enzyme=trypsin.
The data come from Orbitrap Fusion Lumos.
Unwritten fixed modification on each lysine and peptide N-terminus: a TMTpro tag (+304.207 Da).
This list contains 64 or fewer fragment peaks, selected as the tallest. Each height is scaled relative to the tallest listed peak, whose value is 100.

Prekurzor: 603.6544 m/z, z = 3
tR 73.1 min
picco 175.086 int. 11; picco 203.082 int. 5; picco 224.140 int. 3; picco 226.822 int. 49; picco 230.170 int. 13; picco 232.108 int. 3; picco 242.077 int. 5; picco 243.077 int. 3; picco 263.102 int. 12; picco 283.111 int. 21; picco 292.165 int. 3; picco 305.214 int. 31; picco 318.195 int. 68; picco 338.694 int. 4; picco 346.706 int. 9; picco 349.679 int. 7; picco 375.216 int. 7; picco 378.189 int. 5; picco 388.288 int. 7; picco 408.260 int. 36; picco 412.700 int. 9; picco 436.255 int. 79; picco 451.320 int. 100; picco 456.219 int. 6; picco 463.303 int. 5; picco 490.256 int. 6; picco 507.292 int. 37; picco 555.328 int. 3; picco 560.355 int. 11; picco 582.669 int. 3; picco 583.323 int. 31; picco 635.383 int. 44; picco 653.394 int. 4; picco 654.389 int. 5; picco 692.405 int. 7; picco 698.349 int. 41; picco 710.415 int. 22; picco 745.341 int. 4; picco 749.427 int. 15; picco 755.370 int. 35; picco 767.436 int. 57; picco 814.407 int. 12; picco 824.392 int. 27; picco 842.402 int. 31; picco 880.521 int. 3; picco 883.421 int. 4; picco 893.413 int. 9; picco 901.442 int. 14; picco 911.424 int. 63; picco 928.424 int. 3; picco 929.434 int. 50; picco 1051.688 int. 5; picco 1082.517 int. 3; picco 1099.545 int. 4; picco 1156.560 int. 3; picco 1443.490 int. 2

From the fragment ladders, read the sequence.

Precursor at m/z 603.6544 and 3+, hence neutral mass 1807.941 Da.

In the y series, reading runs from the C-terminus and begins at water plus a proton (19.018):
y1 451.320: +432.302 = K(+304.21)
y(n) 653.394: +202.074 = a gap consistent with A + M, or C + V, or D + S
y(n) 710.415: +57.021 = G
y(n) 767.436: +57.021 = G
y(n) 880.521: +113.085 = L/I
The whole peptide (MH+) lies 928.43 above the last y ion, matching a gap, not read here

Stepping through the b ions from the N-terminus, beginning from a proton (1.007):
b1 436.255: +435.248 = M with the terminal +304.21
b2 583.323: +147.068 = F
b3 698.349: +115.026 = D
b4 755.370: +57.021 = G
b5 842.402: +87.032 = S
b6 929.434: +87.032 = S
b8 1099.545: +170.111 = a gap consistent with A + V, or G + L/I
b9 1156.560: +57.015 = G
(MH+ - H2O) less the final b ion: 634.38 = a gap, not read here

Result: MFDGSSLGG[202.074]K, incomplete where a mass is shown. L is written for L/I.

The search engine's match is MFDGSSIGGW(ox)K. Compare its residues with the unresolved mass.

The gap of 202.074 is W(ox), calculated 202.074.
The whole peptide comes to 1807.942 Da, against 1807.941 measured.

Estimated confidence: 90%
Peaks accounted for: internal FD = 263.102; whole tag = 305.214; a1 = 408.260; b1 = 436.255; y1 = 451.320; a2 = 555.328; b2 = 583.323; y2-H2O = 635.383; y2 = 653.394; y3-H2O = 692.405; b3 = 698.349; y3 = 710.415; y4-H2O = 749.427; b4 = 755.370; y4 = 767.436; a5 = 814.407; b5-H2O = 824.392; b5 = 842.402; y5 = 880.521; a6 = 901.442; b6-H2O = 911.424; b6 = 929.434; b8 = 1099.545; b9 = 1156.560